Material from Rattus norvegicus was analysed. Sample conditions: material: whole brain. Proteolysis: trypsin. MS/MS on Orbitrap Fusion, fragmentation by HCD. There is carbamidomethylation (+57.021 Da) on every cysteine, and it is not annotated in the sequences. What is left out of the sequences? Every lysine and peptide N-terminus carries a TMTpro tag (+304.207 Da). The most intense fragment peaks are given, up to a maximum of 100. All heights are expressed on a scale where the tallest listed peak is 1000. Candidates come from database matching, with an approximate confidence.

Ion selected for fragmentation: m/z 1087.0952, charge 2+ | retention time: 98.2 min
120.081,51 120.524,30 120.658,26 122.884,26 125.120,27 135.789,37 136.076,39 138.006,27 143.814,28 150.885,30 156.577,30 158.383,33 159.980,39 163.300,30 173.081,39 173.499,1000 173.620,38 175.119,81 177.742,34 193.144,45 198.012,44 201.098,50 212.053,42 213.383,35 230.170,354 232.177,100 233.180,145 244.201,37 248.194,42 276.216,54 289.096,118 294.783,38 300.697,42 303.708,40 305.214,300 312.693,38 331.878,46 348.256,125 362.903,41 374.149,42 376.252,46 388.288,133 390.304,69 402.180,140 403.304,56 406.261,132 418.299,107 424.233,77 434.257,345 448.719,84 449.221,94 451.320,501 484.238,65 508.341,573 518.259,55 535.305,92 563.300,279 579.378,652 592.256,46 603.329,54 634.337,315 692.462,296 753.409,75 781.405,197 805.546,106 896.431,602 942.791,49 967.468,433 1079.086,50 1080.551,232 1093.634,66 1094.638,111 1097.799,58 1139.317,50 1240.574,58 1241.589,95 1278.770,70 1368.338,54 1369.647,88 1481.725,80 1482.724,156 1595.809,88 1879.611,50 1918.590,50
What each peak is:
- y1, 451.320
- y2, 508.341
- y3, 579.378
- y4, 692.462
- y5, 805.546
- y7, 1093.634
- b1, 434.257
- b2, 563.300
- b3, 634.337
- b4, 781.405
- b5, 896.431
- b6, 967.468
- b7, 1080.551
- b8, 1240.574
- b10, 1481.725
- a1, 406.261
- a2, 535.305
- a4, 753.409
- internal CQ, 289.096
- internal ICQ, 402.180
- imm. F, 120.081
- cleaved tag, 305.214
Match: EEAFDAICQLIAGK
Assignment confidence: 99%
Explained intensity: 54%
Bond coverage: 13 of 13
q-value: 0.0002
Protein: Tubulin polymerization-promoting protein family member 3 (Tppp3, Q5PPN5)
Observed mass: 2172.176 Da
Order taken from the database: none